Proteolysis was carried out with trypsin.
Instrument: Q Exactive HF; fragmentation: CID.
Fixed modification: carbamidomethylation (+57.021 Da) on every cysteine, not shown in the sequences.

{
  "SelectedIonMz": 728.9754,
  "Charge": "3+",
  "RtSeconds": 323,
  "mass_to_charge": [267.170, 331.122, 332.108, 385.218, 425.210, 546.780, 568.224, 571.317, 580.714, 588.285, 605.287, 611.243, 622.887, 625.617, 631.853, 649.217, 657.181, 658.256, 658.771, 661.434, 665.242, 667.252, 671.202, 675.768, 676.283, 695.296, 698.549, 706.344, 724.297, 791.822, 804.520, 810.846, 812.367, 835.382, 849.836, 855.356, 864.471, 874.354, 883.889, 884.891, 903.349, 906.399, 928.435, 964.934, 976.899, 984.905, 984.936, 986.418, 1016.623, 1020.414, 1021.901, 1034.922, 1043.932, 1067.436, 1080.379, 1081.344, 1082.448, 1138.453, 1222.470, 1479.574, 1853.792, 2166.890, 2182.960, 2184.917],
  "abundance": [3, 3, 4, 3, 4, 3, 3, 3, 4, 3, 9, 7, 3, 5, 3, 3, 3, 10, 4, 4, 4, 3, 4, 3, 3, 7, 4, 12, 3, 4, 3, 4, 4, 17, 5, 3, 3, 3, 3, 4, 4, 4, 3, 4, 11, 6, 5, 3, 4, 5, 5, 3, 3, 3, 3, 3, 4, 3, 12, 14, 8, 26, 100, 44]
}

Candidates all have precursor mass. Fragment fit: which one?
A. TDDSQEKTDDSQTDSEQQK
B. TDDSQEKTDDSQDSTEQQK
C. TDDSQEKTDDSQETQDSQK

Option: C; peptide: TDDSQEKTDDSQETQDSQK.

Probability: 0.99
Peaks accounted for:
ion	m/z
b3	332.108
b10^2+	568.224
y5	605.287
b12-NH3^2+	667.252
b12^2+	675.768
y6	706.344
y14-H2O^2+	810.846
y7	835.382
y15^2+	883.889
b16-H2O^2+	903.349
y17^2+	984.905
b9	1020.414
b11	1222.470
b13	1479.574
y16	1853.792
parent	2184.917